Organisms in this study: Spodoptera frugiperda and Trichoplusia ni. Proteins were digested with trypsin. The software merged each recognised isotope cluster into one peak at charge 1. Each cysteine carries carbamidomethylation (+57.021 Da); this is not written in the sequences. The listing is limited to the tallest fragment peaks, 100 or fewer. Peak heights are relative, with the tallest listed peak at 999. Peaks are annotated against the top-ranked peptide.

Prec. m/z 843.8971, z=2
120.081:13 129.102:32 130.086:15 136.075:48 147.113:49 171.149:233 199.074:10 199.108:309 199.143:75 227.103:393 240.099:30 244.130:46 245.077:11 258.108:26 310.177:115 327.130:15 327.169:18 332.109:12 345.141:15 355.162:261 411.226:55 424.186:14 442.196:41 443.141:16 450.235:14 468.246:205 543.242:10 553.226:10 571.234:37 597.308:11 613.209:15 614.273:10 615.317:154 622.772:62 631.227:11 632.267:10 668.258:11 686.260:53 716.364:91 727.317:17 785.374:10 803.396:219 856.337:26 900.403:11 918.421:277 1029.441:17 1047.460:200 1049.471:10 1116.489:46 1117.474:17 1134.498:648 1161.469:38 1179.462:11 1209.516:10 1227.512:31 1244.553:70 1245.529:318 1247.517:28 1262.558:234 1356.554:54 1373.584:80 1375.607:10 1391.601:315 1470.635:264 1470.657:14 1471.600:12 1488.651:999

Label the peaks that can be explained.
immonium F = 120.081 | y1-H2O+ = 129.102 | y1-NH3+ = 130.086 | immonium Y = 136.075 | y1+ = 147.113 | a2+ = 171.149 | int. PE-CO = 199.108 | b2+ = 199.143 | int. PE = 227.103 | int. EQ-H2O = 240.099 | int. ED = 245.077 | int. EQ = 258.108 | y2+ = 310.177 | int. EQS-H2O = 327.130 | int. SED = 332.109 | int. EQS = 345.141 | int. PEQ = 355.162 | y3+ = 411.226 | int. PEQS = 442.196 | y4-H2O+ = 450.235 | y4+ = 468.246 | int. PEQSE = 571.234 | y5-H2O+ = 597.308 | y5+ = 615.317 | y11-H2O++ = 622.772 | int. PEQSED = 686.260 | y6+ = 716.364 | y7+ = 803.396 | y8-H2O+ = 900.403 | y8+ = 918.421 | y9+ = 1047.460 | y10-H2O+ = 1116.489 | y10-NH3+ = 1117.474 | y10+ = 1134.498 | y11-H2O+ = 1244.553 | y11-NH3+ = 1245.529 | y11+ = 1262.558 | y12-H2O+ = 1373.584 | y12+ = 1391.601 | y13-H2O+ = 1470.635 | y13+ = 1488.651

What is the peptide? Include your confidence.
VVPEQSEDSTFGTYK [confident]